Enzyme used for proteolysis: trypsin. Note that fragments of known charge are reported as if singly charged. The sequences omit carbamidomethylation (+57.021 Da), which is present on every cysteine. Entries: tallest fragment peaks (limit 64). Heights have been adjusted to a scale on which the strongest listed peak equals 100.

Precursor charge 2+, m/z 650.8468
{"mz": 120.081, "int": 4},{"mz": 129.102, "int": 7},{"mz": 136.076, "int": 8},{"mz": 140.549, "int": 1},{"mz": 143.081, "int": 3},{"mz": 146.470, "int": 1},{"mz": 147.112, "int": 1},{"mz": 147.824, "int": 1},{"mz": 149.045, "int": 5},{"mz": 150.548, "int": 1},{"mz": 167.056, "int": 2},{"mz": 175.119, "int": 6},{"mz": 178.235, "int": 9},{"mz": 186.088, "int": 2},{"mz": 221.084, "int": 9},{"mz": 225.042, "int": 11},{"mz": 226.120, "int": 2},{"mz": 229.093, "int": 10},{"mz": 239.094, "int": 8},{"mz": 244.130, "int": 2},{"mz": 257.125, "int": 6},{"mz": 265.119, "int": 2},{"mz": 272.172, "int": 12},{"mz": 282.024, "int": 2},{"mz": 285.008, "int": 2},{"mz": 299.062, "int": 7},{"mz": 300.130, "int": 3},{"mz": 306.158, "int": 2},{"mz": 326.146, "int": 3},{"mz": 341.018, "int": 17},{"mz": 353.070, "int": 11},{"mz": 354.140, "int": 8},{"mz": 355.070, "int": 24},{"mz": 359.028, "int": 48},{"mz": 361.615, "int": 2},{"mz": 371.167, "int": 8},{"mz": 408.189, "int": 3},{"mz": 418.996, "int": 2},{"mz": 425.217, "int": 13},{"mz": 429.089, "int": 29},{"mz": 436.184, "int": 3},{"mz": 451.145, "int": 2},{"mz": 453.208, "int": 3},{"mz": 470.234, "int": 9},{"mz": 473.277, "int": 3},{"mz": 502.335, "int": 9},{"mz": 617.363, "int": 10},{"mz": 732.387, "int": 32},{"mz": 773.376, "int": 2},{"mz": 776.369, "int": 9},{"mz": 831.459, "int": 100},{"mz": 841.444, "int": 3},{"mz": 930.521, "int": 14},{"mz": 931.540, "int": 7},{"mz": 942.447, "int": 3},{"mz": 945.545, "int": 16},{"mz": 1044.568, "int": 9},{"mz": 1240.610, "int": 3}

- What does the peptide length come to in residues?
  Peptide length = 12 residues.

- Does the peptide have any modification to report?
  Nope.

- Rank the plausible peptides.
  AANNVVDDTILR
Confidence: near certain, 99%

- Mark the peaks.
  175.12: y1 +R
502.34: y4 +TIL
617.36: y5 +D
732.39: y6 +D
831.46: y7 +V
930.52: y8 +V
1044.57: y9 +N
143.08: b2 +AA
257.13: b3 +N
371.17: b4 +N
470.23: b5 +V
354.14: b4-NH3
453.21: b5-NH3
186.09: internal AN
229.09: internal NN
300.13: internal ANN